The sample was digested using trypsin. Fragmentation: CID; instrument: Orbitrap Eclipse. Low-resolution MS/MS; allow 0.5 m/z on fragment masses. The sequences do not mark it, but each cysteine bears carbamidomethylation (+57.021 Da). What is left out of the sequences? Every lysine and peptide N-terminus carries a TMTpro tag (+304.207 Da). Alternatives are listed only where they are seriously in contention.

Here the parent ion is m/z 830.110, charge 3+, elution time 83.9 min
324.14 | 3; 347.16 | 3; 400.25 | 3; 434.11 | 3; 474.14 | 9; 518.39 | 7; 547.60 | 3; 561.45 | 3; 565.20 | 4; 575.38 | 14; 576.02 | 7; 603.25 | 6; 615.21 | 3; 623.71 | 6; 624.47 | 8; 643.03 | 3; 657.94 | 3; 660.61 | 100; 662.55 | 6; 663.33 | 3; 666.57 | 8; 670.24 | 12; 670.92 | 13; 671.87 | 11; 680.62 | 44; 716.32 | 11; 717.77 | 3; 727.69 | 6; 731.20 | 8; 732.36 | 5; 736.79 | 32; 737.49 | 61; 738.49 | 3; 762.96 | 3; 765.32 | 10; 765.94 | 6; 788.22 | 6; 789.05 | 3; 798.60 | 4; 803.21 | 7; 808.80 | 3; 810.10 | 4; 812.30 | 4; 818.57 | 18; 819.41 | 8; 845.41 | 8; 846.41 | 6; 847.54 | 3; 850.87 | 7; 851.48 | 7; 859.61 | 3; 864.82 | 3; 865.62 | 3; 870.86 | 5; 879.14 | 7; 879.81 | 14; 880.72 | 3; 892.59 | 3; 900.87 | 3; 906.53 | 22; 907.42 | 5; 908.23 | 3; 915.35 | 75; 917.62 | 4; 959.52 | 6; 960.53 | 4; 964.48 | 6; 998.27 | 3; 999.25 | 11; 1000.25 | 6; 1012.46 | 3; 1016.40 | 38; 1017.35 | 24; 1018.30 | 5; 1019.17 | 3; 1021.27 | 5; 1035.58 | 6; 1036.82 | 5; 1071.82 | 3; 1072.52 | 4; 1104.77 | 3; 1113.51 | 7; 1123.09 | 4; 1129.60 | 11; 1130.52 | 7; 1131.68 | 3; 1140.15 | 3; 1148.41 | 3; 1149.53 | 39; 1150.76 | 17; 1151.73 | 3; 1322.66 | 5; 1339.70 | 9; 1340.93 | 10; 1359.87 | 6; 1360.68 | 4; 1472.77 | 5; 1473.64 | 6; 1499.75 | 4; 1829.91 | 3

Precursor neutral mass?
2487.308 Da, obtained as 3 × (m/z − 1.00728).

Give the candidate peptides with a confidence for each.
GQILTM[+15.9949]ANPIIGNGGAPDTTAR (prob. 0.99)

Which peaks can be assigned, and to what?
347.16,y(3)+
565.20,y(12)++
575.38,a(3)+ or b(8)++
603.25,b(3)+
660.61,y(6)+
670.24,y(14)++
680.62,b(10)++
716.32,b(4)+
731.20,y(7)+
732.36,y(7)+ isotope
736.79,b(11)++
762.96,y(16)++
765.32,b(12)++
788.22,y(8)+
789.05,y(8)+ isotope
845.41,y(9)+
850.87,b(14)++
879.81,b(15)++
915.35,b(16)++
959.52,y(10)+
960.53,y(10)+ isotope
964.48,b(6)+
1016.40,y(11)+
1017.35,y(11)+ isotope
1035.58,b(7)+
1129.60,y(12)+
1130.52,y(12)+ isotope
1149.53,b(8)+
1339.70,y(14)+
1359.87,b(10)+
1360.68,b(10)+ isotope
1472.77,b(11)+

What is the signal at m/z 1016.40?
The ion at m/z 1016.40 is y(11)+, corresponding to the last 11 residues (GNGGAPDTTAR), charge 1+.

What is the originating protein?
Carbamoyl-phosphate synthase [ammonia], mitochondrial (Cps1, Q8C196), residues 91 to 112.

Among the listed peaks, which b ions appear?
b3, b4, b6, b7, b8, b10, b11, b12, b14, b15 and b16.